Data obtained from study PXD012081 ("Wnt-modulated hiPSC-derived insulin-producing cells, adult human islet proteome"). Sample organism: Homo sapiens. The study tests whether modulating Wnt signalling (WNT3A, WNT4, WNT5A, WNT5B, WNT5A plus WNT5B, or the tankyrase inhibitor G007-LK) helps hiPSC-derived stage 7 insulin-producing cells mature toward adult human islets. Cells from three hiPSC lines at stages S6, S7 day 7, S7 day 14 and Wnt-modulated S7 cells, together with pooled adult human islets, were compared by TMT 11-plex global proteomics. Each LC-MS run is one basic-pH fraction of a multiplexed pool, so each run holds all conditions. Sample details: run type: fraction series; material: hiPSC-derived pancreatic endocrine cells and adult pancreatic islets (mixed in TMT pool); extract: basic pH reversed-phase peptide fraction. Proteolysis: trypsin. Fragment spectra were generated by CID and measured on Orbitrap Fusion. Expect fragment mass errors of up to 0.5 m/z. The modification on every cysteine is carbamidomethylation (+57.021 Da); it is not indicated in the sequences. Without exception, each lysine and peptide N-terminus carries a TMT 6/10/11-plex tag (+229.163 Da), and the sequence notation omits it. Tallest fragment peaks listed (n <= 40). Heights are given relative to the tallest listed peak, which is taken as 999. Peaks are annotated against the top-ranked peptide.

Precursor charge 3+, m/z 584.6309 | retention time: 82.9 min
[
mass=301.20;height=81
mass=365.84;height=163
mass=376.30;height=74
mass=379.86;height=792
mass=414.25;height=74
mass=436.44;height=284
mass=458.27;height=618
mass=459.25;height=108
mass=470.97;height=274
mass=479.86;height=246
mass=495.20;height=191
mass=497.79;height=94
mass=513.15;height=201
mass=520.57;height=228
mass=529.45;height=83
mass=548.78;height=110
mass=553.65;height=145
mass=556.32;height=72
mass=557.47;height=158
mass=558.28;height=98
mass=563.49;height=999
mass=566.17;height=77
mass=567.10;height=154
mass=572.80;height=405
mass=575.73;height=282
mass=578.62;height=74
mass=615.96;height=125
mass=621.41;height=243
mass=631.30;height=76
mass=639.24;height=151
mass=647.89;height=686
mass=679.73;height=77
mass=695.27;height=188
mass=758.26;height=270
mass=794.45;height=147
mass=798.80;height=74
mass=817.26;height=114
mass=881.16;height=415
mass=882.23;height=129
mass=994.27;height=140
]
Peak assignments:
b4++: 379.86
b5++: 436.44
b2: 458.27
b2 M+1: 459.25
b6-H2O++ or y11+++: 470.97
b6++: 479.86
y8++: 497.79
b7++: 529.45
y9++: 566.17
y4: 567.10
precursor-H2O+++: 578.62
b3: 621.41
y10++: 647.89
y5: 695.27
b4: 758.26
y6: 794.45
y7: 881.16
y7 M+1: 882.23
y8: 994.27
Likeliest peptide: LDYHISVQNM[Oxidation]MR (weak) or LDYHISVQNMM[Oxidation]R (weak)
The doubt is over which residue is modified.
Protein's organism: Homo sapiens; Neutral mass: 1750.871 Da